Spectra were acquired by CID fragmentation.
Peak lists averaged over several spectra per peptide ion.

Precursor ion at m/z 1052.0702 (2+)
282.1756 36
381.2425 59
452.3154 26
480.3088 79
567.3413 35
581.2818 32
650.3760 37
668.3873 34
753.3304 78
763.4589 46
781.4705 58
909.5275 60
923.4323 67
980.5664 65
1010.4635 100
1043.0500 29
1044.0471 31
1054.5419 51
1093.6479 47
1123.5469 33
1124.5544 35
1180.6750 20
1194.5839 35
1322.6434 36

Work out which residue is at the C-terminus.
K, lysine.

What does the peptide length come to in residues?
21 residues in total.

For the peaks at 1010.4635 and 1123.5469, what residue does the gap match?
Subtraction gives 113.0834, which matches the residue mass of leucine or isoleucine (L/I) (113.0841).

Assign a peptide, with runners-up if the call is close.
APLVVSTLQAISGLGDSAFEK
How sure: probable

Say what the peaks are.
581.28: y_5
753.33: y_7
923.43: y_9
1010.46: y_10
1123.55: y_11
1194.58: y_12
1322.64: y_13
282.18: b_3
381.24: b_4
480.31: b_5
567.34: b_6
668.39: b_7
781.47: b_8
909.53: b_9
980.57: b_10
1093.65: b_11
1180.68: b_12
650.38: b_7-H2O
763.46: b_8-H2O
452.32: a_5
1043.05: precursor-H2O++
1124.55: y_11 iso1